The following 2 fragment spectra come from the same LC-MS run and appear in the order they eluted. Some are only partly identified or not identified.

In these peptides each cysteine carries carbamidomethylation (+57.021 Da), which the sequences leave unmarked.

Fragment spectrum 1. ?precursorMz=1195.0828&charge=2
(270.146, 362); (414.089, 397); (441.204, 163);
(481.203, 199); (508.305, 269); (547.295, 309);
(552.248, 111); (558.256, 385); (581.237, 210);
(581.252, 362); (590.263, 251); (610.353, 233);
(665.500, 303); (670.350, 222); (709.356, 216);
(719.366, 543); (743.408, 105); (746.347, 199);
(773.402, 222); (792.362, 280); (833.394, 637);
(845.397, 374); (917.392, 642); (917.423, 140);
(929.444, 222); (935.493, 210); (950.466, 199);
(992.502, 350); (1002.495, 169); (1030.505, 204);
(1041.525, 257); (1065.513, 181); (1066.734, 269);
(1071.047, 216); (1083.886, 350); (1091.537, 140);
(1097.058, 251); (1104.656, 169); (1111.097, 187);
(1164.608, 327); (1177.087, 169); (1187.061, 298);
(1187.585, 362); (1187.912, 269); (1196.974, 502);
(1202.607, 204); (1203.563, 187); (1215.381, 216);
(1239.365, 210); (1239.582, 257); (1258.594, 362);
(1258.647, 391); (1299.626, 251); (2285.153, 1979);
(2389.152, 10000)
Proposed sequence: no peptide assigned

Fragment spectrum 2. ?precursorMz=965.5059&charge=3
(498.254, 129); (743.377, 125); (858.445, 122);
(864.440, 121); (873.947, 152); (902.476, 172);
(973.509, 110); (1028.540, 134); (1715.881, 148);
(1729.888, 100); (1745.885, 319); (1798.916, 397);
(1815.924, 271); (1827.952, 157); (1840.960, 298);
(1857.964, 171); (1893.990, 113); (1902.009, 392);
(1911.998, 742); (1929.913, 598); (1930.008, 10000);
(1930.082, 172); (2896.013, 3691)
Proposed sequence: unknown

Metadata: The sample was prepared from Caulobacter vibrioides NA1000. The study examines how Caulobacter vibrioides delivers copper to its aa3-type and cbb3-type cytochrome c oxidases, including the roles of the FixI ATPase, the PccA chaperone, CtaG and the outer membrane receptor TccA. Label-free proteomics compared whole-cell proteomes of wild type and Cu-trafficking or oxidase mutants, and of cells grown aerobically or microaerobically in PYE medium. Sample details: strain: NA1000; material: whole cells. Digestion of the proteins employed trypsin. Note that the instrument was timsTOF Pro.